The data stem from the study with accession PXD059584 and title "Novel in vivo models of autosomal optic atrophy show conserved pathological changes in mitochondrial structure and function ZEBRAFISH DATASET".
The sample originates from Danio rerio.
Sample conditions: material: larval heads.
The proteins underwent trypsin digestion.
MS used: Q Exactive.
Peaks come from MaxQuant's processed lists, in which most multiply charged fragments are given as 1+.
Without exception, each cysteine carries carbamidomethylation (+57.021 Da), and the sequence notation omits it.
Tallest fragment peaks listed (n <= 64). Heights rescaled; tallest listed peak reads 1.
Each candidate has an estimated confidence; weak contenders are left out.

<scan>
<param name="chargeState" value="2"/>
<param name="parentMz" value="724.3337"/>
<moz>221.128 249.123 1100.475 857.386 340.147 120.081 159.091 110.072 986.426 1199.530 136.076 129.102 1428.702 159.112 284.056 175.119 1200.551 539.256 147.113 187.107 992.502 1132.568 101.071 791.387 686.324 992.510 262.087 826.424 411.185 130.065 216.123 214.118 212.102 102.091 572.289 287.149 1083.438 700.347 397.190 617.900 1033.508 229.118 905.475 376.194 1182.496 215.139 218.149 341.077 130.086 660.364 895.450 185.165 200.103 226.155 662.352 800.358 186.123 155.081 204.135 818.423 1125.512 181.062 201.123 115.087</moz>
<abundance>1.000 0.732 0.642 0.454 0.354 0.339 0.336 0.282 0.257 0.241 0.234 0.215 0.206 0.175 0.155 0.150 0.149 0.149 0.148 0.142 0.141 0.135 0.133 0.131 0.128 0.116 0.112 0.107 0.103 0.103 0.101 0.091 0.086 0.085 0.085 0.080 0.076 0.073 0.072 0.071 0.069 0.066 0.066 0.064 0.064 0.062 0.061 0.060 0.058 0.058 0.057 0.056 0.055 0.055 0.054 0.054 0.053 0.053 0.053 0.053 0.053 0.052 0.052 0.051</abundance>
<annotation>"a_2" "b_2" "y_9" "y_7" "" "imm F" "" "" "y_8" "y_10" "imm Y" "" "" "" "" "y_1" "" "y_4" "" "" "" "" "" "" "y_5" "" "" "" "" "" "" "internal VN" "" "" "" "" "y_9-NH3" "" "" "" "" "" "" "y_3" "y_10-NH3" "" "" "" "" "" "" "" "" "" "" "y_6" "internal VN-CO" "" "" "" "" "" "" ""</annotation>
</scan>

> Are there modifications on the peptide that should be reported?
No reportable modification.

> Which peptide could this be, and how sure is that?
{"TFVNEGNFYNSR": "near certain"}

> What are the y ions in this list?
y1, y3, y4, y5, y6, y7, y8, y9 and y10.

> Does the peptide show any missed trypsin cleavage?
No missed cleavages.

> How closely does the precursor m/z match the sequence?
Theory gives m/z 724.3337; the error is then 0.0 ppm.

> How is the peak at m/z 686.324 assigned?
m/z 686.324 is identified as y_5, representing the last 5 residues (FYNSR), charge 1+.